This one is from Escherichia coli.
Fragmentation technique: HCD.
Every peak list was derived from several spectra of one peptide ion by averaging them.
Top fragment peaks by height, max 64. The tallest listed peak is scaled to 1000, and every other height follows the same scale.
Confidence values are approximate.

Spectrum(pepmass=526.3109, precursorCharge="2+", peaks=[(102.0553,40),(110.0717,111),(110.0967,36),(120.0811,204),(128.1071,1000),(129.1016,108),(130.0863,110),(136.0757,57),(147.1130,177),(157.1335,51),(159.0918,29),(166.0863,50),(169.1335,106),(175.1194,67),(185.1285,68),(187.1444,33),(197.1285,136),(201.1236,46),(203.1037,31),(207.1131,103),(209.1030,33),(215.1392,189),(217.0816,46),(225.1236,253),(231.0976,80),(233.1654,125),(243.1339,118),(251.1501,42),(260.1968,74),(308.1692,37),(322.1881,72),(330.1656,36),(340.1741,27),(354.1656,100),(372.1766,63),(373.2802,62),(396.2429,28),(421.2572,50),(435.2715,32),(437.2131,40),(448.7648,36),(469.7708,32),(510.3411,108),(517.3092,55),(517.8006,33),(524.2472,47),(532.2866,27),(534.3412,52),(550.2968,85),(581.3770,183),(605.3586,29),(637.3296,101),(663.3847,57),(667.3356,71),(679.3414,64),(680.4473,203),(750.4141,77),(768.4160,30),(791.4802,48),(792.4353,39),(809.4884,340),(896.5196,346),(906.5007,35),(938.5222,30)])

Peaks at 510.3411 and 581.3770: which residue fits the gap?
Spacing 71.0359 -> alanine (A), residue mass 71.0371.

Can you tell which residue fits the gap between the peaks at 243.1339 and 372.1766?
The step is 129.0427; glutamate (E) has residue mass 129.0426 and matches it.

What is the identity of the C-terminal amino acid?
K (lysine).

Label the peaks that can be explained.
y1 at 147.1130 | y2 at 260.1968 | y3 at 373.2802 | y4 at 510.3411 | y5 at 581.3770 | y6 at 680.4473 | y7 at 809.4884 | y8 at 896.5196 | y8++ at 448.7648 | b2 at 243.1339 | b3 at 372.1766 | b6 at 679.3414 | b6++ at 340.1741 | y1-H2O at 129.1016 | y1-NH3 at 130.0863 | y7-H2O at 791.4802 | y7-H2O++ at 396.2429 | b2-H2O at 225.1236 | b3-H2O at 354.1656 | a1 at 128.1071 | a2 at 215.1392 | prec-H2O++ at 517.3092 | prec-NH3++ at 517.8006 | AH internal at 209.1030 | SE internal at 217.0816 | HL internal at 251.1501 | VAH internal at 308.1692 | AHL internal at 322.1881 | VAHL internal at 421.2572 | AHLL internal at 435.2715 | EVAH internal at 437.2131 | Imm-E at 102.0553 | Imm-H at 110.0717

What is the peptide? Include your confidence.
[Acetyl]-LSEVAHLLK
Confidence: 0.99
Next best: n/a

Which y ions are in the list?
y1, y2, y3, y4, y5, y6, y7 and y8.

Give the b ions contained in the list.
b2, b3 and b6.

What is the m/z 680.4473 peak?
The identity of the m/z 680.4473 peak is y6: the last 6 residues (VAHLLK), charge 1+.

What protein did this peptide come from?
Alanine--tRNA ligase (alaS, P00957), residues 714 to 722.